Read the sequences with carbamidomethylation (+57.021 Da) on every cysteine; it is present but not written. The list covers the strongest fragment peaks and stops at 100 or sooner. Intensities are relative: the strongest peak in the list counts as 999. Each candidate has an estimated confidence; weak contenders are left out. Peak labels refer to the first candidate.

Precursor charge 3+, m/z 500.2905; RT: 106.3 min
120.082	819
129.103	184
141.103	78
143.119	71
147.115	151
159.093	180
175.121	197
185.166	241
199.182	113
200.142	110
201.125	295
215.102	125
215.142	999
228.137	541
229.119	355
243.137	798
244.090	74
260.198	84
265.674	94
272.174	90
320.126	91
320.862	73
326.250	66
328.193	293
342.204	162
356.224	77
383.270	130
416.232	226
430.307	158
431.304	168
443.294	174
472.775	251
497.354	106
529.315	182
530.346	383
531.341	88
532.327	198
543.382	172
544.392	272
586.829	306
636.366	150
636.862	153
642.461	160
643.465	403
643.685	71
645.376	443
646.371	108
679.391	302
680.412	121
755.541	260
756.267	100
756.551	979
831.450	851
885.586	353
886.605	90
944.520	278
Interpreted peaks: 175.121 y1 +R, 530.346 y5, 265.674 y5++, 645.376 y6 +D, 831.450 y7 +W, 416.232 y7++, 472.775 y8++ +L, 529.315 y9++ +L, 586.829 y10++ +D, 636.366 y11++ +V, 228.137 b3 +GGL, 200.142 a3, 328.193 LVD internal, 342.204 DLL internal, 159.093 imm W, 636.862 y11++ 13C
Proposed peptide: GGLVDLLWDGGLKR - confident, 99%
Modified residues: none
Formula: C68H111N19O19
Theoretical neutral mass: 1497.8304 Da
Precursor error: +12.9 ppm
Share of listed intensity explained: 32%
Species: Homo sapiens
Specificity: one end was not made by the enzyme

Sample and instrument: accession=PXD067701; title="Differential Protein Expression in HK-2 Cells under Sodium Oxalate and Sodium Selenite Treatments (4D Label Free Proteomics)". The origin of the sample is Homo sapiens. Enzymatic digestion was performed using trypsin. Tandem mass spectra were obtained on Q Exactive by means of HCD fragmentation.